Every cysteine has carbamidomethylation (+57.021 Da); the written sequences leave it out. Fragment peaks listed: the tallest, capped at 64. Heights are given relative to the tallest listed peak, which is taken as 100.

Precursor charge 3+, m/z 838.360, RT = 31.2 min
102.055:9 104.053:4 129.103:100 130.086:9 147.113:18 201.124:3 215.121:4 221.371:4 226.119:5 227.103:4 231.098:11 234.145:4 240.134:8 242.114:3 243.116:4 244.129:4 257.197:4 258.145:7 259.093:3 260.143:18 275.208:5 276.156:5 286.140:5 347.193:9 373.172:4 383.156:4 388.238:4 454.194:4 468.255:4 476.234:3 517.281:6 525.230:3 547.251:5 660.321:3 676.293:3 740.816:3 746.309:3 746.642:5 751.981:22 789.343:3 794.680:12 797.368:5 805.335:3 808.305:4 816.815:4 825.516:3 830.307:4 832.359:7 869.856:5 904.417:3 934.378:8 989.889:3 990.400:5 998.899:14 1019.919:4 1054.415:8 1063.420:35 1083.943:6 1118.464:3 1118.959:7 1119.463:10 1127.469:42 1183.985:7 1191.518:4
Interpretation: MKKEEEEEEEENRMSEEAEK
Confidence: very high, 99%
Protein match: Protein FAM177A1 (FAM177A1, Q8N128)
Position in protein: 142-161
Species: Homo sapiens
Neutral mass: 2512.058 Da
Order not fixed by the main ion series: N12-E16
Assignments: y1-H2O (129.103) | y18(2+) (1127.469) | y17(2+) (1063.420) | y18(3+) (751.981) | y1 (147.113) | b2 (260.143) | y16(2+) (998.899) | y19(3+) (794.680) | int. EE-CO (231.098) | b18(2+) (1119.463) | y1-NH3 (130.086) | E immonium (102.055) | y3 (347.193) | y17-H2O(2+) (1054.415) | y15(2+) (934.378) | p-H2O(3+) (832.359) | y2-H2O (258.145) | y18-NH3(2+) (1118.959) | b19(2+) (1183.985) | b4 (517.281) | b17(2+) (1083.943) | y9(2+) (547.251) | y14(2+) (869.856) | y2 (276.156) | M immonium (104.053) | int. KK (257.197) | b2-NH3 (243.116) | b3 (388.238) | y19(2+) (1191.518) | y16-H2O(2+) (989.889) | y4 (476.234) | y13(2+) (805.335) | y18-H2O(2+) (1118.464) | y11(2+) (676.293) | y12(2+) (740.816) | int. EE (259.093)

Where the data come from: Origin (species): Homo sapiens. Recorded for this sample: material: bladder tissue; method: LC-MS/MS, Q Exactive HF. Enzymatic digestion was performed using trypsin. Peptides were fragmented with HCD.